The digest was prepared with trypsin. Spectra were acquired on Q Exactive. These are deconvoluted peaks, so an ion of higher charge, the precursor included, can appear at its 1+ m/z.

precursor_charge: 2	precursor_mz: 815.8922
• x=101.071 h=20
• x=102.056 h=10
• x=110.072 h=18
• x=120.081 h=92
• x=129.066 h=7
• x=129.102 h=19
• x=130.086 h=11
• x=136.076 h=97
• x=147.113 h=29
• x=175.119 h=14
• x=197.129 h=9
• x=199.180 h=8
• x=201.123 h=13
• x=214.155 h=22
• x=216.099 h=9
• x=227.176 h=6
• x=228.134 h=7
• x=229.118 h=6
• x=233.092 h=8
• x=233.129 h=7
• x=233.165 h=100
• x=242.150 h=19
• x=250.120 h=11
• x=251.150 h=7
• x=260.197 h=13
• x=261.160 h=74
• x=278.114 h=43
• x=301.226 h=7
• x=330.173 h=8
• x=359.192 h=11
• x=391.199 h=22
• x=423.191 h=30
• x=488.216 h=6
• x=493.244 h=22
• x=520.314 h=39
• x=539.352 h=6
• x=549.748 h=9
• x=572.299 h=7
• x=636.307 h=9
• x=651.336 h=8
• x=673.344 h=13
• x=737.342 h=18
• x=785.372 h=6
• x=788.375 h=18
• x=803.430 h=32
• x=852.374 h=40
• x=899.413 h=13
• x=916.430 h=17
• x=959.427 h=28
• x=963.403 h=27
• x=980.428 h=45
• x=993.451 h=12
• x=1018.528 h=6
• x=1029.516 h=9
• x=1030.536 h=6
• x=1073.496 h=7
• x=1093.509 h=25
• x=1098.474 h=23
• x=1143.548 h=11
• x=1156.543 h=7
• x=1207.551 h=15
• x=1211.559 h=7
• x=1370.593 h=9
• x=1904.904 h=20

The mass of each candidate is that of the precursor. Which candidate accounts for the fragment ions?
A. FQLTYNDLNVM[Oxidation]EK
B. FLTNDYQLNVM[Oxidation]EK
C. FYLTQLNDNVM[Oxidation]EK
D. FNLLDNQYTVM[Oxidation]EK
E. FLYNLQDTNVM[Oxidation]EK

E
b and y ion matches: 3 for A, 4 for B, 4 for C, 2 for D and 9 for E.

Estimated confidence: 0.99
Fragment assignments: 147.113 is y_1 | 423.191 is y_3 | 636.307 is y_5 | 737.342 is y_6 | 852.374 is y_7 | 980.428 is y_8 | 1093.509 is y_9 | 1207.551 is y_10 | 261.160 is b_2 | 129.102 is y_1-H2O | 130.086 is y_1-NH3 | 359.192 is y_3-CH4SO | 572.299 is y_5-CH4SO | 788.375 is y_7-CH4SO | 916.430 is y_8-CH4SO | 963.403 is y_8-NH3 | 1029.516 is y_9-CH4SO | 233.165 is a_2 | 214.155 is internal-LQ-CO | 216.099 is internal-TN | 228.134 is internal-NL | 242.150 is internal-LQ | 250.120 is internal-YN-CO | 278.114 is internal-YN | 391.199 is internal-LYN | 101.071 is immonium Q | 102.056 is immonium E | 120.081 is immonium F | 136.076 is immonium Y